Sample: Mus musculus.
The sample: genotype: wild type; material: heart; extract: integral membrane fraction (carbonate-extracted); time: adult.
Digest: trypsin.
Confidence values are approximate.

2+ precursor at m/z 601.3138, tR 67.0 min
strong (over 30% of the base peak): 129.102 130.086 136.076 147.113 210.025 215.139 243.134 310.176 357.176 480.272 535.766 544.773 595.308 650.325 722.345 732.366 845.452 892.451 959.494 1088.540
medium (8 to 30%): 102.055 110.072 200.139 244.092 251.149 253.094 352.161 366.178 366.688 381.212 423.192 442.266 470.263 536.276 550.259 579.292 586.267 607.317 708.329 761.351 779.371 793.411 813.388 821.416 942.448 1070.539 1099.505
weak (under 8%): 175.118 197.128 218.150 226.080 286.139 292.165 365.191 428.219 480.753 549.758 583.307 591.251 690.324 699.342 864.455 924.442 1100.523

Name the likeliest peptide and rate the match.
IENLHDVAYK
ID confidence: 0.99

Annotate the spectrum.
102.055 (E immonium), 110.072 (H immonium), 129.102 (y1-H2O), 130.086 (y1-NH3), 136.076 (Y immonium), 147.113 (y1), 215.139 (a2), 226.080 (EN-H2O internal), 243.134 (b2), 244.092 (EN internal), 251.149 (LH internal), 253.094 (HD internal), 286.139 (DVA internal), 292.165 (y2-H2O), 310.176 (y2), 352.161 (HDV internal), 357.176 (b3), 365.191 (NLH internal), 366.178 (LHD internal), 366.688 (y6 2+), 381.212 (y3), 442.266 (a4), 470.263 (b4), 535.766 (y9-H2O 2+), 544.773 (y9 2+), 595.308 (y5), 607.317 (b5), 722.345 (b6), 732.366 (y6), 821.416 (b7), 845.452 (y7), 864.455 (a8), 892.451 (b8), 959.494 (y8), 1088.540 (y9)

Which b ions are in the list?
b2, b3, b4, b5, b6, b7 and b8.

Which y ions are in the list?
y1, y2, y3, y5, y6, y7, y8 and y9.